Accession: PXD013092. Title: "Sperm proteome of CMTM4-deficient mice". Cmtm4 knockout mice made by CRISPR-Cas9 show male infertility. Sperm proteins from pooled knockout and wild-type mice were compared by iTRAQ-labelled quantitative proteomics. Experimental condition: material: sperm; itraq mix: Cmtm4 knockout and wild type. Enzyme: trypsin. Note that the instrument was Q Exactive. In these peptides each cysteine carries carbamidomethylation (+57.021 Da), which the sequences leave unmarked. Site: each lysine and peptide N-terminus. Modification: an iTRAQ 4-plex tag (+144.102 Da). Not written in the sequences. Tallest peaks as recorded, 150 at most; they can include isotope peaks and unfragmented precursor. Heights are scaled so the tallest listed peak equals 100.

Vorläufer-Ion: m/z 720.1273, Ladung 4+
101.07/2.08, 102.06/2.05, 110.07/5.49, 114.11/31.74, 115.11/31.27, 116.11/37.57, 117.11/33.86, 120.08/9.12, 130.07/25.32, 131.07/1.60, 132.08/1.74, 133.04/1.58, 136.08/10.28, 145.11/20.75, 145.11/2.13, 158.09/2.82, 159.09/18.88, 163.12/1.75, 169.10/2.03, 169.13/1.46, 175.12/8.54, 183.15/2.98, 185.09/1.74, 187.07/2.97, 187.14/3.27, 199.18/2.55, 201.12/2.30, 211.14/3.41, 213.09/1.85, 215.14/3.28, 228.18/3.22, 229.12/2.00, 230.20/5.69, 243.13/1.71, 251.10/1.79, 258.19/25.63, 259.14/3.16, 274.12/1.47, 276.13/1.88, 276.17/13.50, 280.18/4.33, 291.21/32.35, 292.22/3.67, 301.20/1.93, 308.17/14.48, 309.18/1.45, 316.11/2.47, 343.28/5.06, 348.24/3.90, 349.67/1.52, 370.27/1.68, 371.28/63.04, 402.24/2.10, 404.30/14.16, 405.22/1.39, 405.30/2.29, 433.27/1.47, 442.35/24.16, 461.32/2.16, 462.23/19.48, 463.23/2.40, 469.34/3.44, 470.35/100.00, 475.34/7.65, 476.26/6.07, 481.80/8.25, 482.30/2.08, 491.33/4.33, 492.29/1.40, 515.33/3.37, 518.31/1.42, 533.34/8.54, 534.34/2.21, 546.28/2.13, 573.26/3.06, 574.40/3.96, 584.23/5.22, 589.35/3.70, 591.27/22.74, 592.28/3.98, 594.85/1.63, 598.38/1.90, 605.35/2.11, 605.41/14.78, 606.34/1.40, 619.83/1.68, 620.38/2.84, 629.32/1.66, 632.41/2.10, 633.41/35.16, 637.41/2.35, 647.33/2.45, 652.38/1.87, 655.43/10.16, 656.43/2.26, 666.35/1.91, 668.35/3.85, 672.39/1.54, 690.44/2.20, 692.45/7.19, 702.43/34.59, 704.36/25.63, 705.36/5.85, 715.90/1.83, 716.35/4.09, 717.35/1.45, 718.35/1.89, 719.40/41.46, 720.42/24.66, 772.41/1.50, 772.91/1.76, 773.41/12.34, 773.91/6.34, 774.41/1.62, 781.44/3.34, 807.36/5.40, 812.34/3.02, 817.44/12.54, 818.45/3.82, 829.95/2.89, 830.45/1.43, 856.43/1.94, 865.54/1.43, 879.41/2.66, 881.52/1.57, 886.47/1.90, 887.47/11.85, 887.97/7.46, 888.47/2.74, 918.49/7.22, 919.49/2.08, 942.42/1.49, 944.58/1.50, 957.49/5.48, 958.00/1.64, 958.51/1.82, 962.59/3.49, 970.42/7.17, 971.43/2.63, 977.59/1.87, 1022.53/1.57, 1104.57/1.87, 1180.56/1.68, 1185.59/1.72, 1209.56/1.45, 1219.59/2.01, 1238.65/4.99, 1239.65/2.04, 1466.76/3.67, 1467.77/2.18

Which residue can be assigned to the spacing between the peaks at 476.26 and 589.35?
They sit 113.09 apart, and that matches leucine or isoleucine (L/I) (residue mass 113.08).

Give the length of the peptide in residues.
A total of 22 residues.

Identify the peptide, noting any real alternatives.
- YPALTKPENQDIDWTLLEGETR, 0.99

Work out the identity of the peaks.
reporter (116.11) | reporter (117.11) | reporter (114.11) | reporter (115.11) | y6 (704.36) | y5 (591.27) | intact tag (145.11) | y4 (462.23) | immonium W (159.09) | b1 (308.17) | y2 (276.17) | y7 (817.44) | b11²⁺ (773.41) | b13²⁺ (887.47) | immonium Y (136.08) | int(PALTK) (655.43) | y1 (175.12) | b6²⁺ (481.80) | b13²⁺ isotope (887.97) | y8 (918.49) | b11²⁺ isotope (773.91) | b3 (476.26) | y6 isotope (705.36) | int(PENQD) (584.23) | a1 (280.18) | y5 isotope (592.28) | y7 isotope (818.45) | b4 (589.35) | b6 (962.59) | y2-NH3 (259.14) | y5-H2O (573.26) | b12²⁺ (829.95) | y1-NH3 (158.09) | b13²⁺ 2nd isotope (888.47) | int(EGE) (316.11) | y4 isotope (463.23) | int(PALTK) isotope (656.43) | y8 isotope (919.49) | immonium Q (101.07) | b6²⁺ isotope (482.30) | immonium E (102.06) | y10 (1219.59) | y9 (1104.57) | b10²⁺ (715.90) | b8²⁺ (594.85) | b11²⁺ 2nd isotope (774.41) | b5-H2O (672.39) | b6-H2O (944.58) | b1 isotope (309.18) | b2 (405.22)

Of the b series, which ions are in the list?
b1, b2, b3, b4, b6, b8, b10, b11, b12 and b13.

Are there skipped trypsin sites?
None were missed.